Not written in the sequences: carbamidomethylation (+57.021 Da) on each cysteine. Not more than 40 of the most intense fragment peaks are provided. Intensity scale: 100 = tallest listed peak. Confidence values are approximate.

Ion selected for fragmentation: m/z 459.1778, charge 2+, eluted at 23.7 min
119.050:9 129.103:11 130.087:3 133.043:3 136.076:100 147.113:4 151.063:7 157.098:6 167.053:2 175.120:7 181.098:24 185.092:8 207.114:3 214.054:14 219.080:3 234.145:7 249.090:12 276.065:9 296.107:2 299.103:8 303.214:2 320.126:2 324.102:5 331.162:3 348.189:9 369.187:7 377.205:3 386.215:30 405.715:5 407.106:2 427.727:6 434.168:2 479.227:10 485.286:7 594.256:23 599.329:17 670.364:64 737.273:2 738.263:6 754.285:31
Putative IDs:
1) YCDMNSK [99%]
Chemical formula: C36H56N10O14S2
Calculated mass: 916.3419 Da
Precursor error: -0.9 ppm
Explained intensity: 46%
Bond coverage: 6 of 6
Protein's organism: Drosophila melanogaster
Order not fixed by the main ion series: none
Matched peaks:
  129.103 y1-H2O
  130.087 y1-NH3
  133.043 imm. C(cam)
  136.076 imm. Y
  147.113 y1
  234.145 y2
  276.065 CD internal
  296.107 a2
  324.102 b2
  331.162 y3-NH3
  348.189 y3
  407.106 CDM internal
  479.227 y4
  594.256 y5
  754.285 y6
Further peaks fit a co-eluting peptide: TM(+15.99)ANVPNR/2 at m/z 459.73, with y1 175.120, b2 249.090, b3 320.126, y3 386.215, b4 434.168, y4 485.286, y5 599.329, y6 670.364

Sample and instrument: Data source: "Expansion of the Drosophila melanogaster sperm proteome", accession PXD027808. The sample was prepared from Drosophila melanogaster. Digestion of the proteins employed trypsin. Which instrument? Q Exactive.